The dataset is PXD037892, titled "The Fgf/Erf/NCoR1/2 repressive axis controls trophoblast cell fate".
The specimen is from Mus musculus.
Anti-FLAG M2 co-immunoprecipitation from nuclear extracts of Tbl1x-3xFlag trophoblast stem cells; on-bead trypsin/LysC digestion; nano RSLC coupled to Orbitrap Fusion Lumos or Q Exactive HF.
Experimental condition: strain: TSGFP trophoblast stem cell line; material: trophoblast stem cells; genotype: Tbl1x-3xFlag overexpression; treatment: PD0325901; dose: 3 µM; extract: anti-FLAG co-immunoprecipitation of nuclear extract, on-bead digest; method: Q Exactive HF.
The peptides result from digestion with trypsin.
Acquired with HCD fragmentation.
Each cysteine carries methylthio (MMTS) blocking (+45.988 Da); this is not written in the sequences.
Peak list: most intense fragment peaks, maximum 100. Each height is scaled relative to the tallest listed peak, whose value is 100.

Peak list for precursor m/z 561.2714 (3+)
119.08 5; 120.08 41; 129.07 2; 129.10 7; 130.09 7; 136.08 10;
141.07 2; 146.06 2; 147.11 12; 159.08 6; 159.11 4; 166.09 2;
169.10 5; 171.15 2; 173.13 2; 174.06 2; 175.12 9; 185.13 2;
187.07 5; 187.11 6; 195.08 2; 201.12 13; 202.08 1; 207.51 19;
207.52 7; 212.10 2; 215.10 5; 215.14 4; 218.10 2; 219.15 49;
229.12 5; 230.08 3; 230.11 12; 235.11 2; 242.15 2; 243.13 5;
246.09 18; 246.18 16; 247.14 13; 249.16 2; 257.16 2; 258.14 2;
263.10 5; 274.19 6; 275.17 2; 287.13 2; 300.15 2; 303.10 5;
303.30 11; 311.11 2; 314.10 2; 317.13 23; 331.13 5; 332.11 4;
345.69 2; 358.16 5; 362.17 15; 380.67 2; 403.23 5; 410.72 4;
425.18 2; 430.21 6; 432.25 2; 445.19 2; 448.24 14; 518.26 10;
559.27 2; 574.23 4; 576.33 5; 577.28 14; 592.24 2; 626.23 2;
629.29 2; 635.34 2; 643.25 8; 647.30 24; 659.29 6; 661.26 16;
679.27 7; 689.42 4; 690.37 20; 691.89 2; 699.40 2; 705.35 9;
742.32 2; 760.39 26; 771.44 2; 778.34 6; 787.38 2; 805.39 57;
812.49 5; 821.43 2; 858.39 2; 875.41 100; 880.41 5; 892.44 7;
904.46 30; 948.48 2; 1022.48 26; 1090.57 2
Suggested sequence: TQGSSMSVVDLESDVK
Estimated probability: 99%
Monoisotopic mass: 1680.7876 Da | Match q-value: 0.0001 | Protein match: DNA topoisomerase 2-alpha (Top2a, Q01320) | Location: 1367-1382 | Protein's organism: Mus musculus | Measured neutral mass: 1680.792 Da
Fragment annotation:
* 147.11 = y1
* 246.18 = y2
* 448.24 = y4
* 577.28 = y5
* 690.37 = y6
* 345.69 = y6++
* 805.39 = y7
* 904.46 = y8
* 1090.57 = y10
* 230.11 = b2
* 287.13 = b3
* 592.24 = b6
* 679.27 = b7
* 778.34 = b8
* 129.10 = y1-H2O
* 130.09 = y1-NH3
* 559.27 = y5-H2O
* 787.38 = y7-H2O
* 212.10 = b2-H2O
* 574.23 = b6-H2O
* 661.26 = b7-H2O
* 314.10 = internal ESD-H2O
* 332.11 = internal ESD
* 358.16 = internal DLE
* 445.19 = internal DLES